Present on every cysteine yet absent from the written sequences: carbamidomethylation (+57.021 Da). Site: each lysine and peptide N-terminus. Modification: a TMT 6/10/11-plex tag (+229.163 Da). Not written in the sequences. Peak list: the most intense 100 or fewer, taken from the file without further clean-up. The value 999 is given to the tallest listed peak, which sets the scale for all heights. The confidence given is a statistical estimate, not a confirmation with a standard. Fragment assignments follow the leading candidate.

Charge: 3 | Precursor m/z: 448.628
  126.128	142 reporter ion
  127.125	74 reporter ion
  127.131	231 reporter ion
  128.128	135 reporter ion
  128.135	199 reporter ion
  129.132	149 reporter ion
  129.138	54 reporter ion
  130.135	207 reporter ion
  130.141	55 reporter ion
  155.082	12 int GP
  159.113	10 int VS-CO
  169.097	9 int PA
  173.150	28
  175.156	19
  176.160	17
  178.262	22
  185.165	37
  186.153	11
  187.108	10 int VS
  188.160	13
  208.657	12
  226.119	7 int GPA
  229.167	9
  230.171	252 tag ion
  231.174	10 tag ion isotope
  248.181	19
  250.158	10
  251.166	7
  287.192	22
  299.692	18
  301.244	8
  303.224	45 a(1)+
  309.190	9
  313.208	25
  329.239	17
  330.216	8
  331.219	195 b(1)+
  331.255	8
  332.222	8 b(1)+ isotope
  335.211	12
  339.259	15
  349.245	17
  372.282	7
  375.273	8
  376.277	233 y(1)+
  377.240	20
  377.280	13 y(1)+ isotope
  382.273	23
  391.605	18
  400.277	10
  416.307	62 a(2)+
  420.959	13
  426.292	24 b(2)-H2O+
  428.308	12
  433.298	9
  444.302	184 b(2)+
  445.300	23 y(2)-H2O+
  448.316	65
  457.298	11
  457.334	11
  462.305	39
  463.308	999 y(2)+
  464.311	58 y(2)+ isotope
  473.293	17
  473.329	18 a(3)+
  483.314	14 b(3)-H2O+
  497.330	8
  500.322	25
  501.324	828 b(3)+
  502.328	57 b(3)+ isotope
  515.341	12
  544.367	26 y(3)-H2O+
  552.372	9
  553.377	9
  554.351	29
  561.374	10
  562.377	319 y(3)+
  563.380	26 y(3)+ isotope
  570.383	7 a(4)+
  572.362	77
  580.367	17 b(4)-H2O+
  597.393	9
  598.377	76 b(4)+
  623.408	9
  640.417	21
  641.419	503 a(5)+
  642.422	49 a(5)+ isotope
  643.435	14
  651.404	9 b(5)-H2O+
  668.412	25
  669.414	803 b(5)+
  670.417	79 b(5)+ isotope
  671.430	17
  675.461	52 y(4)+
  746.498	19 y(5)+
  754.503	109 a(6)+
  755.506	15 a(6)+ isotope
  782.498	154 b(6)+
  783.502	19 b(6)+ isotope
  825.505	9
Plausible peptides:
* TIGPALVSK (99%)
Intensity explained: 88%
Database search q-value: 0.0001
Residues the ladder does not order: none

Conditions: Sample source (organism): Cricetulus griseus. The sample: tmt channels: CHO-K1-IgG cells, CHL-YN-IgG cells, lung tissue (triplicates); fraction: 24. The proteins were cleaved with trypsin. Acquisition: HCD on Orbitrap Fusion Lumos.